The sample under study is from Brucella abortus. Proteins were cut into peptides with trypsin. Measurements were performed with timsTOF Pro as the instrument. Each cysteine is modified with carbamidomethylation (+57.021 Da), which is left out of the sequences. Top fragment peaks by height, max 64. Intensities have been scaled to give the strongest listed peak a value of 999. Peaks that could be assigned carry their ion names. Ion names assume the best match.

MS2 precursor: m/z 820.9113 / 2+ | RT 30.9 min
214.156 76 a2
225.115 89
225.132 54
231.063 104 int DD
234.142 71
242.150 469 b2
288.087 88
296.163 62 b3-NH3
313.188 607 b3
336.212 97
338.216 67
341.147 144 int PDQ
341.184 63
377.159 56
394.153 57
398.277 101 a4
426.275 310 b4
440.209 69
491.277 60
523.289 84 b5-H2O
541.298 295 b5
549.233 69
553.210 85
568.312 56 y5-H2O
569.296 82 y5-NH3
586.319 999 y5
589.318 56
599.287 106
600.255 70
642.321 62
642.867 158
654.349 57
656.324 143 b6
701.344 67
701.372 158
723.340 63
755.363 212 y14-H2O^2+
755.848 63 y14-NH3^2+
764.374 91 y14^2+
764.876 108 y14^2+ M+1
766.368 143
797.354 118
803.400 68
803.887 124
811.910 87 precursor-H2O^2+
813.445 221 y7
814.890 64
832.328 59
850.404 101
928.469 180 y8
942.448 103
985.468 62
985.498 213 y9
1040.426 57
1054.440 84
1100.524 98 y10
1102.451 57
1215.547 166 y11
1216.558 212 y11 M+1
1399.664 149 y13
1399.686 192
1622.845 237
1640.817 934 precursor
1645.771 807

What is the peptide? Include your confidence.
IQALDDGDLNPDQVK - confident

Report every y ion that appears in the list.
y5, y7, y8, y9, y10, y11, y13 and y14.